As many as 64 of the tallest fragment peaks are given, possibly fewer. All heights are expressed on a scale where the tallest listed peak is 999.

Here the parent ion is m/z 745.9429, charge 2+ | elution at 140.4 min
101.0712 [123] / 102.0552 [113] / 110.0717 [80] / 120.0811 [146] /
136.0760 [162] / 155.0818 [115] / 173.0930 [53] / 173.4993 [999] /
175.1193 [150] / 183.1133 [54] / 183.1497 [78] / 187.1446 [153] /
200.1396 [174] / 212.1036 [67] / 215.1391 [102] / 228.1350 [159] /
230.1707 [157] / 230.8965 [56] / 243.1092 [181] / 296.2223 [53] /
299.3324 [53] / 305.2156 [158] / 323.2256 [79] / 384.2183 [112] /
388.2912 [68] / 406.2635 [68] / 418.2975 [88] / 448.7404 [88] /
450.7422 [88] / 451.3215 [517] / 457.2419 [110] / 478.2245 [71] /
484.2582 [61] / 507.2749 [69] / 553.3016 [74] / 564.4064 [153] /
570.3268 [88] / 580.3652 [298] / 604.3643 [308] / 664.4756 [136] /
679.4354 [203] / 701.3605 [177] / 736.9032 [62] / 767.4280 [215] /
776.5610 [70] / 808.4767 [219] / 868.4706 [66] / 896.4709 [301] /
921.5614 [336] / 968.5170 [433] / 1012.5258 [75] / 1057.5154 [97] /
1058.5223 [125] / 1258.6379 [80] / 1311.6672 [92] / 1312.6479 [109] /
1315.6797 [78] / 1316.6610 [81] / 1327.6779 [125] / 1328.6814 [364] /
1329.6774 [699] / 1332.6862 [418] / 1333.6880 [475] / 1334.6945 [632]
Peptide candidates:
- TLQNILEVEK(tmtpro), probability 99%
Bond coverage: 7 of 9 | Protein: Glycolipid transfer protein (Gltp, Q9JL62) | Location: 69-78 | Order not shown by the fragments: T1-L2, Q3-N4
Ion assignments: Imm-Q (101.0712) | Imm-E (102.0552) | a2 (187.1446) | b2 (215.1391) | cleaved tag (305.2156) | y1 (451.3215) | b4 (457.2419) | b5-NH3 (553.3016) | b5 (570.3268) | y2 (580.3652) | y3 (679.4354) | y4 (808.4767) | y5 (921.5614)

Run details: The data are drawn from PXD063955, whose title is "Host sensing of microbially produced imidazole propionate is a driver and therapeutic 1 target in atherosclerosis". Sample: Mus musculus. Protease: trypsin. The mass spectrometer used was Orbitrap Fusion, with HCD as the fragmentation method.